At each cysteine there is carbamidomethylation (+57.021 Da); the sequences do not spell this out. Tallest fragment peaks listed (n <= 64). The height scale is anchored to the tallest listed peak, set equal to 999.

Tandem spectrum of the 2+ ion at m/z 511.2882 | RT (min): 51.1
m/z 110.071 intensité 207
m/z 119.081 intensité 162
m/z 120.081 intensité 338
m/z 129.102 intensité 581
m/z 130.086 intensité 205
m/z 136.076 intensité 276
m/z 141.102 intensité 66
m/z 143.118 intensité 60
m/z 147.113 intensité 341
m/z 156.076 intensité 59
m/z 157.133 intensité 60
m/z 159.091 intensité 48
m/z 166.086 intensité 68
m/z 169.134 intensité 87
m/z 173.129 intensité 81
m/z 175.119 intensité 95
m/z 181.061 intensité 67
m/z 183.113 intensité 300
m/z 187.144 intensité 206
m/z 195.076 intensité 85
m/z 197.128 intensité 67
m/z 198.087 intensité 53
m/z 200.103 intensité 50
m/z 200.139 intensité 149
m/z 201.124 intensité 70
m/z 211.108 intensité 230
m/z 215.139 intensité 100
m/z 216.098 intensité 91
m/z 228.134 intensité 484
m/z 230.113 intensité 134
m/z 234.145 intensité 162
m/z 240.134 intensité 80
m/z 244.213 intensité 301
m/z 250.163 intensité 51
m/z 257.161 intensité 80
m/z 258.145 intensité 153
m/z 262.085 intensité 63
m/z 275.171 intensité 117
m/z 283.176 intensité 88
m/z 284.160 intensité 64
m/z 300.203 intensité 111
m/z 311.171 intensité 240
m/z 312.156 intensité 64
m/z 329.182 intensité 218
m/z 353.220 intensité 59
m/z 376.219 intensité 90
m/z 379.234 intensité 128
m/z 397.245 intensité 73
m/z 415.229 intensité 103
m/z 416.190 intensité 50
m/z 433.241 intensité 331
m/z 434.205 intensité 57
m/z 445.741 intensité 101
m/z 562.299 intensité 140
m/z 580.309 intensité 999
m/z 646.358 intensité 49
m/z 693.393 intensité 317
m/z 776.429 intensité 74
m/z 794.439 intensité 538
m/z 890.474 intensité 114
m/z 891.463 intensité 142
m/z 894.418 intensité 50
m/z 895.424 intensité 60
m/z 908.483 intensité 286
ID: LNTIFGTQK
Probability correct: 99%
Competing matches: none
Molecular formula: C46H76N12O14
Theoretical neutral mass: 1020.5604 Da
Mass error: +1.4 ppm
Intensity explained: 69%
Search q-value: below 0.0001
Residues the ladder does not order: none
Fragment matches: 120.08 imm(F) | 129.10 y1-H2O | 130.09 y1-NH3 | 147.11 y1 | 187.14 internal TI-CO | 197.13 internal TI-H2O | 198.09 internal NT-H2O | 200.14 a2 | 211.11 b2-NH3 | 215.14 internal TI | 216.10 internal NT | 228.13 b2 | 230.11 internal TQ | 257.16 y2-H2O | 258.15 y2-NH3 | 275.17 y2 | 311.17 b3-H2O | 312.16 b3-NH3 | 329.18 b3 | 376.22 y3 | 415.23 y4-H2O | 433.24 y4 | 434.21 internal FGTQ | 445.74 y8-H2O 2+ | 562.30 y5-H2O | 580.31 y5 | 646.36 b6 | 693.39 y6 | 776.43 y7-H2O | 794.44 y7 | 890.47 y8-H2O | 891.46 y8-NH3 | 908.48 y8

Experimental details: The sample derives from Entamoeba histolytica HM-1:IMSS. Conditions of this sample: strain: HM-1:IMSS; material: trophozoites; genotype: HA-EhRacM overexpression; treatment: DSP crosslinking; medium: BIS medium; extract: anti-HA co-immunoprecipitation eluate. The digest was prepared with trypsin. Which instrument? Orbitrap Fusion Lumos.